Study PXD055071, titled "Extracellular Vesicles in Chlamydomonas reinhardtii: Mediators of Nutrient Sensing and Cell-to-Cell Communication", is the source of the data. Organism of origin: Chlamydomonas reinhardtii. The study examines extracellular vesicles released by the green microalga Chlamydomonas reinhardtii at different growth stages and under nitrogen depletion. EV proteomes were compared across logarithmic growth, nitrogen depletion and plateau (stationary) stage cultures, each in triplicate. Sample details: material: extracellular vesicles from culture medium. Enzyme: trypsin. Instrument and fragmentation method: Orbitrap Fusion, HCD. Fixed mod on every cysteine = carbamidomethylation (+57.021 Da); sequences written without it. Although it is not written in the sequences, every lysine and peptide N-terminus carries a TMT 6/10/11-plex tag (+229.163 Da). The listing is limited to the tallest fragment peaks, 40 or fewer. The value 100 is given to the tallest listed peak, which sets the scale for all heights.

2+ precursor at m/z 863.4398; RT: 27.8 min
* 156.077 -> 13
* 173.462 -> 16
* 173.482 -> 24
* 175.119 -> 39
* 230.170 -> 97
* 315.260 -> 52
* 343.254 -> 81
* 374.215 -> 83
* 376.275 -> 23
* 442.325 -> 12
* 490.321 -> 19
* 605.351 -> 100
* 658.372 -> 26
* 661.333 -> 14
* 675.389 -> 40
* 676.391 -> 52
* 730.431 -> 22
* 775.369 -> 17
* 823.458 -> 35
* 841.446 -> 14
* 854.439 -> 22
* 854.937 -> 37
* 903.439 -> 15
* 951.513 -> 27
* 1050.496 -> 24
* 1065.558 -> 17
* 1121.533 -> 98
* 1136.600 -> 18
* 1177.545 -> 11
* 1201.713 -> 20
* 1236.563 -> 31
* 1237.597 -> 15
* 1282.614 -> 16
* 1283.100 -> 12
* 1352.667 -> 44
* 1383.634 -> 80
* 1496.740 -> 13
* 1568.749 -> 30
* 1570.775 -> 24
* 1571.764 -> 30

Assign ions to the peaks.
y1 (175.119), whole tag (230.170), a1 (315.260), b1 (343.254), y3 (374.215), b2 (490.321), b3 (605.351), b4-H2O (658.372), y6 (661.333), b4 (676.391), y7 (775.369), b5 (823.458), p-H2O(2+) (854.439), p-NH3(2+) (854.937), y8 (903.439), b6 (951.513), y9 (1050.496), b7 (1065.558), y10 (1121.533), b8 (1136.600), y11 (1236.563), b10 (1352.667), y12 (1383.634)

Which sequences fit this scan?
IFDAFQNATDAQR
Confidence: confident

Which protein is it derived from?
Mitogen-activated protein kinase (CHLRE_13g607300v5, A0A2K3D1L5), residues 45 to 57.